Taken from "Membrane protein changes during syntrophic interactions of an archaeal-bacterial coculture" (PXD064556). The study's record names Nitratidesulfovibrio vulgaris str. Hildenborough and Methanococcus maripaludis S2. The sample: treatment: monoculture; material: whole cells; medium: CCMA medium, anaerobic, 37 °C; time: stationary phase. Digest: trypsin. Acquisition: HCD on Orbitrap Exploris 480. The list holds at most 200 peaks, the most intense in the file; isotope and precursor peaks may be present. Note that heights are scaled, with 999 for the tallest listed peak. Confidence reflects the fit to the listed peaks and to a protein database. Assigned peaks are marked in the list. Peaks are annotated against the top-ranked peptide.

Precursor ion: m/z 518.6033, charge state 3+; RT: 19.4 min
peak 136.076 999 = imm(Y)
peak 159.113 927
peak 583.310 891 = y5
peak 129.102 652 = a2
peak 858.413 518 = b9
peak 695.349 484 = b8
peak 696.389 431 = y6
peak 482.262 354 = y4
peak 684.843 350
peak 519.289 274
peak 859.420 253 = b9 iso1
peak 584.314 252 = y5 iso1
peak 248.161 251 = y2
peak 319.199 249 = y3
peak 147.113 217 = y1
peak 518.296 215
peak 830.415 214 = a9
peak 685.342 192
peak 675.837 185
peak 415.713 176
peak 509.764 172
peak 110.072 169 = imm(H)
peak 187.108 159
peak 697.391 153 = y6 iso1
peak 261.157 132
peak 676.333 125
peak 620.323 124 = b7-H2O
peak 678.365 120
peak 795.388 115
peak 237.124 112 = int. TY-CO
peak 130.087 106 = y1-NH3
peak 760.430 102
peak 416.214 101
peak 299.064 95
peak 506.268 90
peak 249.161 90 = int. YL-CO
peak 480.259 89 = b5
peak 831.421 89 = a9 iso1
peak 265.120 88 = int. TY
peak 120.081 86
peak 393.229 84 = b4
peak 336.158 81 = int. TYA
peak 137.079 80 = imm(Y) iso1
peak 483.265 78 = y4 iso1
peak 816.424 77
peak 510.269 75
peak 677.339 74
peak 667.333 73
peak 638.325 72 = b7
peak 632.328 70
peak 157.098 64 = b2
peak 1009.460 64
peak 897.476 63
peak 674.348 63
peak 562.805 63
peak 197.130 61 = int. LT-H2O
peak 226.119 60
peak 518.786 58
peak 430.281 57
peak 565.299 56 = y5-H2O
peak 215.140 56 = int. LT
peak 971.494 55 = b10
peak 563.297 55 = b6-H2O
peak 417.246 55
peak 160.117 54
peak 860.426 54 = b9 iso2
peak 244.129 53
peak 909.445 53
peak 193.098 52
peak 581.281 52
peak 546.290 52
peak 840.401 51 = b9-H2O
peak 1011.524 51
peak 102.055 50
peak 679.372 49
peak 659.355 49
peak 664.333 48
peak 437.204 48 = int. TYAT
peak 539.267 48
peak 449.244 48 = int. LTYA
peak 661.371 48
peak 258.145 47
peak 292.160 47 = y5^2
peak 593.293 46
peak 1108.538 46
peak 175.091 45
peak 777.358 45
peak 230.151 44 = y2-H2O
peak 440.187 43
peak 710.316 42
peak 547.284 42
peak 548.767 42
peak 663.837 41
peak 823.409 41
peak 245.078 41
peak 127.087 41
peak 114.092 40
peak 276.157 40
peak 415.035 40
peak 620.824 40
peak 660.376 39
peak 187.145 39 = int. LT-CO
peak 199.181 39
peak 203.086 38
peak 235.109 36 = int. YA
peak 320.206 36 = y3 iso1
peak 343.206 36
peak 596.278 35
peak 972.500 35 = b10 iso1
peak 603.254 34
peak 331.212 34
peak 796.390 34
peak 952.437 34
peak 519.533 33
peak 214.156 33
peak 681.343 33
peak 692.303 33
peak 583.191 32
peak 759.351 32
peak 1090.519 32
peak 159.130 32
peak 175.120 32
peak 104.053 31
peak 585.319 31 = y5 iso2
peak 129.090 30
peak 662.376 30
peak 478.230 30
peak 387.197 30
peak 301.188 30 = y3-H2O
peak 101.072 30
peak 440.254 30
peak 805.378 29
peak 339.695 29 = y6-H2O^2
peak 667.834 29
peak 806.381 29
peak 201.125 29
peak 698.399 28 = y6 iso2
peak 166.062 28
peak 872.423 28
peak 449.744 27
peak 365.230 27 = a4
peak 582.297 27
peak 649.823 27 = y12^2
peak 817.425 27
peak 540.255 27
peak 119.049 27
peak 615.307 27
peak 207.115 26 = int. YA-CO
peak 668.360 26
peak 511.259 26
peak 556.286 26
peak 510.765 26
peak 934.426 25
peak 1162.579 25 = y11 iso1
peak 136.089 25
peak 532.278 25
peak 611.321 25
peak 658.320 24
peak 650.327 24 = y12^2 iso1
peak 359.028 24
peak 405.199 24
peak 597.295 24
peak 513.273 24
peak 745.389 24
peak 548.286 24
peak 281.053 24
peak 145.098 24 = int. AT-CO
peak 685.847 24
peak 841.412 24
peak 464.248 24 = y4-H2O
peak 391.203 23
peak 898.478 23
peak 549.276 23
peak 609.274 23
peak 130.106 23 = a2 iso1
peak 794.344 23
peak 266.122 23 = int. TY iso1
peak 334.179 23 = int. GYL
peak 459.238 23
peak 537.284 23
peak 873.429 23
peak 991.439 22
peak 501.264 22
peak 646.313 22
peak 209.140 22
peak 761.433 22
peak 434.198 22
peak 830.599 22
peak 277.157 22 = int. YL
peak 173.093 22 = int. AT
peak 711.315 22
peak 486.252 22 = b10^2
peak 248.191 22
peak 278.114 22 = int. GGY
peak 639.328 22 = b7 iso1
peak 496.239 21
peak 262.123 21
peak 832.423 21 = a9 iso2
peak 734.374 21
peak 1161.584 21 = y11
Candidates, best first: {"GVVHSTGGYLTYATK": "almost certain"}
Molecular formula: C70H108N18O22
Monoisotopic mass: 1552.7886 Da
Share of listed intensity explained: 52%
Cleavages seen: 12 of 14
From protein: Acetate--CoA ligase (acsA, Q6M0X0)
Protein's organism: Methanococcus maripaludis
Precursor neutral mass: 1552.788 Da